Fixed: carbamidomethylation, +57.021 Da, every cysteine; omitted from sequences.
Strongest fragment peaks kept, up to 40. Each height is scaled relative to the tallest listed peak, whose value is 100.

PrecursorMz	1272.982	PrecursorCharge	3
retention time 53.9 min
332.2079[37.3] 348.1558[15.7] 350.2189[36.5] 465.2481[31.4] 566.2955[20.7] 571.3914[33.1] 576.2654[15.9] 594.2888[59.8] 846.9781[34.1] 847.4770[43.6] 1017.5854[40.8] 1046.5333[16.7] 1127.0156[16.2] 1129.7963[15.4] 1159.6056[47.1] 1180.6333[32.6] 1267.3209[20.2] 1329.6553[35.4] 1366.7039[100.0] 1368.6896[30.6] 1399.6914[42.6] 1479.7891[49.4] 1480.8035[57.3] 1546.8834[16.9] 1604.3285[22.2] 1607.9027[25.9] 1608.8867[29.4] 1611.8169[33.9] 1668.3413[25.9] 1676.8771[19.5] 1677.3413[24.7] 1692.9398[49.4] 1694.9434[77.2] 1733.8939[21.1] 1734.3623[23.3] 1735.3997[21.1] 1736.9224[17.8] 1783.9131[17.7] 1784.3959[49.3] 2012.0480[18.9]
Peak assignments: 1366.7039 -> y12; 594.2888 -> b5; 1480.8035 -> y13 isotope; 1479.7891 -> y13; 1159.6056 -> b10; 1017.5854 -> y9; 332.2079 -> b3-H2O; 350.2189 -> b3; 1611.8169 -> y27 2+; 571.3914 -> y5; 1180.6333 -> y10; 465.2481 -> b4; 1607.9027 -> y14; 566.2955 -> a5; 2012.0480 -> y17; 1736.9224 -> y15; 1046.5333 -> b9
Candidates, best first:
#1 HLVDEPQNLIKQNCDQFEKLGEYGFQNALIVR as its M+1 isotope | 60%
#2 HLVDEPQNLIKQN[Deamidated]CDQFEKLGEYGFQNALIVR | 10%
#3 HLVDEPQNLIKQ[Deamidated]NCDQFEKLGEYGFQNALIVR | 10%
#4 HLVDEPQNLIKQNCDQ[Deamidated]FEKLGEYGFQNALIVR | 5%
Source protein: Albumin (ALB, P02769)
Protein's organism: Bos taurus

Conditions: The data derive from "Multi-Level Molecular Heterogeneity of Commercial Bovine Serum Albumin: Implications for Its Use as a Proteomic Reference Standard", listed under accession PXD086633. Sample source (organism): Bos taurus. Conditions of this sample: material: commercial serum albumin preparation; commercial source: VWR; extract: reduced, carbamidomethylated, trypsin digest. Proteins were subjected to digestion with trypsin. The mass spectrometer used was Q Exactive, with HCD as the fragmentation method.